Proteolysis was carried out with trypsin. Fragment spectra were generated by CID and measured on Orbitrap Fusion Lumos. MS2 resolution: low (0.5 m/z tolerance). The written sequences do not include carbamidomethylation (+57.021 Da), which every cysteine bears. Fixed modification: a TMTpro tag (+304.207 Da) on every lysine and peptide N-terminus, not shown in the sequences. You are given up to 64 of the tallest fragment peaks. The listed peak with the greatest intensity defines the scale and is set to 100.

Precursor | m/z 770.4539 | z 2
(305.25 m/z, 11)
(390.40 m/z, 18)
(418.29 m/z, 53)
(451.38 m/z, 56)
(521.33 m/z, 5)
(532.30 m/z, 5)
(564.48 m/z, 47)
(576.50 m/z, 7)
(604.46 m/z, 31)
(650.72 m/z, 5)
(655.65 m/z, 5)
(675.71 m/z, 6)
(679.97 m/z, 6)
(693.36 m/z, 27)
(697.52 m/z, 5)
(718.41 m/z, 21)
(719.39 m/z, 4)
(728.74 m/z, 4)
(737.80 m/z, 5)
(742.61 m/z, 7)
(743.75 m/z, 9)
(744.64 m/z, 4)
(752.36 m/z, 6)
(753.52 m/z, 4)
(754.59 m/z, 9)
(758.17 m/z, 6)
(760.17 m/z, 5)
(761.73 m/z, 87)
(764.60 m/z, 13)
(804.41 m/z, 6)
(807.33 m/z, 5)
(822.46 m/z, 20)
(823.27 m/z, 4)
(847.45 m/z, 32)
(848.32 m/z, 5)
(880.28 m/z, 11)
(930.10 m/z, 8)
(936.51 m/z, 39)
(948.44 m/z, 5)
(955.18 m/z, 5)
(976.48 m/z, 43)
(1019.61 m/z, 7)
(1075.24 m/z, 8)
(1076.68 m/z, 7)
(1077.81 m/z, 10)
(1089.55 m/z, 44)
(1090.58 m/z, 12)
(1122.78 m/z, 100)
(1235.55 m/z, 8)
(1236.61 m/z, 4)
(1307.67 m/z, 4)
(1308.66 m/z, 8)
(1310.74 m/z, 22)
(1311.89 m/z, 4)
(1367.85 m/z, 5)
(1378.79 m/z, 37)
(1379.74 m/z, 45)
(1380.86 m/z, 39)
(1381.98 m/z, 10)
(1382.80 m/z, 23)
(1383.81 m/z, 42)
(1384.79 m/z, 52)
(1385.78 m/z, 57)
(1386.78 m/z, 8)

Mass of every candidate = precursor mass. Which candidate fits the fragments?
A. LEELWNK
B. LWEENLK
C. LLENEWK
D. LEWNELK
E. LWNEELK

Candidate E: LWNEELK. Totals of matched b and y ions: 4 for A, 9 for B, 5 for C, 9 for D and 12 for E.

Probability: 0.99
Peak identities:
1122.78: y6
761.73: precursor-H2O 2+
451.38: y1
418.29: b1
564.48: y2
1089.55: b6
976.48: b5
936.51: y5
847.45: b4
604.46: b2
693.36: y3
718.41: b3
822.46: y4
390.40: a1
1090.58: b6 isotope
576.50: a2
804.41: y4-H2O
848.32: b4 isotope
948.44: a5
719.39: b3 isotope
823.27: y4 isotope